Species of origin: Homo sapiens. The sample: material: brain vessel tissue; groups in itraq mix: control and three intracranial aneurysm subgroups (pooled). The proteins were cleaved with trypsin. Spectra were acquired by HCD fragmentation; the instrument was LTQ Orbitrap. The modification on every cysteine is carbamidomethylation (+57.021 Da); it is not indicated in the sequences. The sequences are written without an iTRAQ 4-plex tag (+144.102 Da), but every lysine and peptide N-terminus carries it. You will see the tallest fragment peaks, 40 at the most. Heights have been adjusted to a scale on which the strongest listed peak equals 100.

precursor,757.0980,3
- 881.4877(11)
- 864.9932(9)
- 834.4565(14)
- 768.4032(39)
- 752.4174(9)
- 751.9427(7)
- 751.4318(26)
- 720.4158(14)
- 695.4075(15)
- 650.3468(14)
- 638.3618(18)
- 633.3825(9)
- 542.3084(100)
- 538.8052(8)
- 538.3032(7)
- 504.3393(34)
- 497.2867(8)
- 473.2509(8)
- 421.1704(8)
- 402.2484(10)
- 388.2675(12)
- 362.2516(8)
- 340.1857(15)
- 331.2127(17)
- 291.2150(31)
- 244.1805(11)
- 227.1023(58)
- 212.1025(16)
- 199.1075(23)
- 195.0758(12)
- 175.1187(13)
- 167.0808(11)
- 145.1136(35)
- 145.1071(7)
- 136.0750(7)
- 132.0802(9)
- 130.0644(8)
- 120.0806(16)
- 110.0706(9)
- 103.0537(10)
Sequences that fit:
- VSPNPELLSLLQNSEGKR (99%)
Modified residues: only the fixed ones
Chemical formula: C93[13C]6H169N27[15N]2O31
Monoisotopic mass: 2268.2681 Da
Precursor mass error: +1.8 ppm
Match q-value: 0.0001
Source protein: Synaptopodin-2 (SYNPO2, Q9UMS6)
Taxon: Homo sapiens
Neutral mass: 2268.272 Da
Stretches of unproven order: P3-N4, P5-E6, S9-L10, L11-Q12, G16-K17
Fragment ions: y1 at 175.1187, y3 at 504.3393, y4 at 633.3825, y5 at 720.4158, y6 at 834.4565, y8^2+ at 538.3032, y10^2+ at 638.3618, b1 at 244.1805, b2 at 331.2127, b4 at 542.3084, b6 at 768.4032, b7 at 881.4877, y7-NH3^2+ at 473.2509, internal PE-CO at 199.1075, internal PN at 212.1025, internal PE at 227.1023, internal PEL at 340.1857, y8^2+ M+1 at 538.8052